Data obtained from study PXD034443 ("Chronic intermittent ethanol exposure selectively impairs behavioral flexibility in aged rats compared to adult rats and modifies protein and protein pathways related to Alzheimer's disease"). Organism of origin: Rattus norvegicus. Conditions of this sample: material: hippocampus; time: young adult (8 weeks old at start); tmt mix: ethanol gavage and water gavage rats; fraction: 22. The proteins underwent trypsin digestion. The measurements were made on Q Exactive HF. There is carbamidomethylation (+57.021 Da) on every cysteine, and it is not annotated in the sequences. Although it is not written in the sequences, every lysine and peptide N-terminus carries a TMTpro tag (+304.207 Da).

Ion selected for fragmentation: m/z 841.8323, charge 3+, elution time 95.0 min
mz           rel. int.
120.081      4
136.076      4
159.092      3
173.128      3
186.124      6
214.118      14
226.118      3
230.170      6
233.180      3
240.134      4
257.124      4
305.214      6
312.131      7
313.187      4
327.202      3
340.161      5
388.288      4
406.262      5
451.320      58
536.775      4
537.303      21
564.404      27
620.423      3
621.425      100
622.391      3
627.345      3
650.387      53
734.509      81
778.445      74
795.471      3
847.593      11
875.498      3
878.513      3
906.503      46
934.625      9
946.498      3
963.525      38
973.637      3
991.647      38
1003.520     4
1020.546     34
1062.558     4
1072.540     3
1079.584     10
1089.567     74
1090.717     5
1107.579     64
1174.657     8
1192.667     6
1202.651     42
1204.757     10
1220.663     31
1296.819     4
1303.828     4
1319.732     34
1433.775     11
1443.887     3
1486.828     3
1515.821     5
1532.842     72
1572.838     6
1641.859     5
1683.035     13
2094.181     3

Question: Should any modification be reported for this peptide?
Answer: No reportable modification.

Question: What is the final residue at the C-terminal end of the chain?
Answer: Lysine [K].

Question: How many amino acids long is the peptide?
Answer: Residues: 19.

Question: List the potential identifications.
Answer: TMIQQGGSIVNVGSIIGLK (0.99)

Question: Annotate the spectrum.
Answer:
- 451.320: y1+
- 564.404: y2+
- 621.425: y3+
- 734.509: y4+
- 847.593: y5+
- 934.625: y6+
- 991.647: y7+
- 1090.717: y8+
- 1204.757: y9+
- 1303.828: y10+
- 406.262: b1+
- 537.303: b2+
- 650.387: b3+
- 778.445: b4+
- 906.503: b5+
- 963.525: b6+
- 1020.546: b7+
- 1107.579: b8+
- 1220.663: b9+
- 1319.732: b10+
- 1433.775: b11+
- 1532.842: b12+
- 973.637: y7-H2O+
- 946.498: b6-NH3+
- 1003.520: b7-NH3+
- 1089.567: b8-H2O+
- 1202.651: b9-H2O+
- 1515.821: b12-NH3+
- 1572.838: b13-NH3+
- 622.391: a3+
- 878.513: a5+
- 1079.584: a8+
- 1192.667: a9+
- 186.124: int VN-CO
- 214.118: int VN
- 257.124: int QQ
- 313.187: int VNV
- 327.202: int IVN
- 305.214: cleaved tag

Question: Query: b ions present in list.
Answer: b1, b2, b3, b4, b5, b6, b7, b8, b9, b10, b11 and b12.